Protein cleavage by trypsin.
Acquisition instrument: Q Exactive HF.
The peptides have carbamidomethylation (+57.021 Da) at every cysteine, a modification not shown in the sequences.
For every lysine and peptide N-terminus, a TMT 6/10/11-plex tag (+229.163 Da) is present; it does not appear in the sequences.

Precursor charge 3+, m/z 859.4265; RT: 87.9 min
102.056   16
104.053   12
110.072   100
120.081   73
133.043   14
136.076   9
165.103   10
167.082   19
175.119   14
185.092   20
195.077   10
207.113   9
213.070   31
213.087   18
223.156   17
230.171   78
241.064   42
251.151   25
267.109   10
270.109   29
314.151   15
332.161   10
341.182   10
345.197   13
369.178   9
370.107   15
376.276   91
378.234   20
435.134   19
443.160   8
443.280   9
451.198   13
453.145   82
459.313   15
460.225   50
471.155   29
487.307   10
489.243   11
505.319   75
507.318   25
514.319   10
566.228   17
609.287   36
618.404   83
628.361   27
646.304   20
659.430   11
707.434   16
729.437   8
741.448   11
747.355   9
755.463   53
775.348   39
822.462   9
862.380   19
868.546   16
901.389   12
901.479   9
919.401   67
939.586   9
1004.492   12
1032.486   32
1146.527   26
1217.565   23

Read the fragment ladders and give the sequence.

Precursor m/z = 859.4265, charge = 3+, neutral mass = 2575.258 Da.

Here is the y series, read from the C-terminus and starting from water plus a proton (19.018):
y1 376.276: +357.258 = K(+229.16)
y2 505.319: +129.043 = E
y3 618.404: +113.085 = L/I
y4 755.463: +137.059 = H
y5 868.546: +113.083 = L/I
y6 939.586: +71.040 = A
Final y -> MH+: 1636.68 = an unread stretch

b series, reading in from the N-terminus, initial value a proton (1.007):
b1 345.197: +344.190 = D with the terminal +229.16
b2 460.225: +115.028 = D
b3 646.304: +186.079 = W
b4 775.348: +129.044 = E
b5 862.380: +87.032 = S
b6 919.401: +57.021 = G
b7 1032.486: +113.085 = L/I
b8 1146.527: +114.041 = N
b9 1217.565: +71.038 = A

Across the two ladders, b 1217.565 to the complement of y 939.586: 420.12 = an unread stretch

What the steps support is DDWESGLNA{420.12}ALHLEK; they leave the rest open. Each L may be isoleucine.

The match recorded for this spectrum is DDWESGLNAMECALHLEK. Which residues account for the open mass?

Gap 420.12 -> MEC[Carbamidomethyl] (420.114)
Its calculated mass is 2575.245 Da, and the precursor gives 2575.258.

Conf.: confident
Explained peaks: 110.072 (immonium H), 376.276 (y1), 618.404 (y3), 230.171 (tag ion), 505.319 (y2), 919.401 (b6), 755.463 (y4), 460.225 (b2), 775.348 (b4), 1032.486 (b7), 1146.527 (b8), 251.151 (int(LH)), 1217.565 (b9), 378.234 (y4++), 646.304 (b3), 862.380 (b5), 223.156 (int(LH-CO)), 868.546 (y5), 102.056 (immonium E), 133.043 (immonium C(cam)), 345.197 (b1), 1004.492 (a7), 901.389 (b6-H2O), 104.053 (immonium M), 487.307 (y2-H2O), 747.355 (a4), 939.586 (y6)
Probably mixed in: AAAANLCPGDVILAIDGFGTESM[Oxidation]THADAQDR (4+, m/z 858.92): 175.119 (y1), 443.280 (b3), 489.243 (y4), 514.319 (b4), 628.361 (b5), 741.448 (b6), 901.479 (b7)